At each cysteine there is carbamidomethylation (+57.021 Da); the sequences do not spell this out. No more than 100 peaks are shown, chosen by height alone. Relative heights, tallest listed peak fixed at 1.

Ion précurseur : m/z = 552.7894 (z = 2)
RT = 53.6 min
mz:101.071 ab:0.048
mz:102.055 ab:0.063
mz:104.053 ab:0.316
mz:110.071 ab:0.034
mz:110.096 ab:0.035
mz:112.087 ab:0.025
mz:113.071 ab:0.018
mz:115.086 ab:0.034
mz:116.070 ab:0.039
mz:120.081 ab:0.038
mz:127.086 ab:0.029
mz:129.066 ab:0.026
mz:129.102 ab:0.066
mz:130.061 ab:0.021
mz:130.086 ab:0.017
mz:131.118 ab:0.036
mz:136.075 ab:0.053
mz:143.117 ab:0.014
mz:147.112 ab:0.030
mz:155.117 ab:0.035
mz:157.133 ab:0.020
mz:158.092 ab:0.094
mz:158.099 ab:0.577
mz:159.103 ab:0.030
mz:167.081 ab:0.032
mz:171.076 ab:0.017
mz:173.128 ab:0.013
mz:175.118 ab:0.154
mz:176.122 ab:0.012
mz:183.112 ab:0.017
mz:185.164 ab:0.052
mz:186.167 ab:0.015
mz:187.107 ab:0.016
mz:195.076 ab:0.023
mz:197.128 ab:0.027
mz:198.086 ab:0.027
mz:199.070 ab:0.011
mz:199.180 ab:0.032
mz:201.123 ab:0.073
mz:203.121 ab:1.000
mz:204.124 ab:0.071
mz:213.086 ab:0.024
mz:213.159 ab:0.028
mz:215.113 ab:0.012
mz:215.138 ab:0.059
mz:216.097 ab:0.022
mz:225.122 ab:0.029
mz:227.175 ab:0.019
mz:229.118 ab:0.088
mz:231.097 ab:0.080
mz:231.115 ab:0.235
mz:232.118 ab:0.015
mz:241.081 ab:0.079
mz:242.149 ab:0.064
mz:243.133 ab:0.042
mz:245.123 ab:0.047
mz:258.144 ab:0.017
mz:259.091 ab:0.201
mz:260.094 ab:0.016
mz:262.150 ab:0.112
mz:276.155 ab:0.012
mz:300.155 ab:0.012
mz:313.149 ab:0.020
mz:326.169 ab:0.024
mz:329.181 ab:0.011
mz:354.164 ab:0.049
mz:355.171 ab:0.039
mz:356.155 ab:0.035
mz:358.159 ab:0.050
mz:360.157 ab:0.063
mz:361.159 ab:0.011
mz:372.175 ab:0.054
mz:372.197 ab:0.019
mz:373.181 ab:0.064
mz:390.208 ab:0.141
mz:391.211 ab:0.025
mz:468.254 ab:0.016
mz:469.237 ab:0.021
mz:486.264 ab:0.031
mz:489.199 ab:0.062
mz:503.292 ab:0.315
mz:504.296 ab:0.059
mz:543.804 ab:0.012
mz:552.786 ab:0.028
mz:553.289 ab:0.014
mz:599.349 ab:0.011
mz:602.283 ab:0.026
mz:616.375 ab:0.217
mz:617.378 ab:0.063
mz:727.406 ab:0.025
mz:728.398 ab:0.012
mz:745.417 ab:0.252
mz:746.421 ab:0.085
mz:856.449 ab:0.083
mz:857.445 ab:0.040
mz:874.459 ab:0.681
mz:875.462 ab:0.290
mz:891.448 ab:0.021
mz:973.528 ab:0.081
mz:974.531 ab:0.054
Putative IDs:
#1 MVEEILQSR: near certain, 99%
Molecular formula: C46H81N13O16S
Theoretical neutral mass: 1103.5645 Da
Error: -0.2 ppm
Explained intensity: 78%
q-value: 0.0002
Neutral mass: 1103.564 Da
Stretches of unproven order: none
Annotation: a2 (203.12) | y7 (874.46) | imm(M) (104.05) | y4 (503.29) | y7 13C (875.46) | y6 (745.42) | b2 (231.12) | y5 (616.38) | internal EE (259.09) | y1 (175.12) | y3 (390.21) | y2 (262.15) | y1-NH3 (158.09) | internal VE (229.12) | y6 13C (746.42) | y7-H2O (856.45) | y8 (973.53) | internal EE-CO (231.10) | internal EE-H2O (241.08) | internal VE-CO (201.12) | a2 13C (204.12) | y3-NH3 (373.18) | internal LQ (242.15) | imm(E) (102.06) | b3 (360.16) | y5 13C (617.38) | b4 (489.20) | internal EI-CO (215.14) | y4 13C (504.30) | internal EEI (372.18) | y8 13C (974.53) | internal VEE (358.16) | internal EEI-H2O (354.16) | imm(Q) (101.07) | y2-NH3 (245.12) | internal EI (243.13) | y7-H2O 13C (857.45) | internal IL-CO (199.18) | y4-NH3 (486.26) | internal EI-H2O (225.12) | parent^2+ (552.79) | internal QS-H2O (198.09) | b5 (602.28) | y6-H2O (727.41) | imm(R-NH3) (112.09) | y3 13C (391.21) | internal QS (216.10) | internal IL (227.18) | y3-H2O (372.20) | internal EE 13C (260.09) | b2 13C (232.12) | parent^2+ 13C (553.29) | y1 13C (176.12) | y6-NH3 (728.40) | y5-NH3 (599.35) | internal LQS (329.18) | b3 13C (361.16)

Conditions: The sample was obtained from Brugia malayi. Protein cleavage by trypsin. The peptide ions were fragmented by HCD; the mass spectrometer was Q Exactive.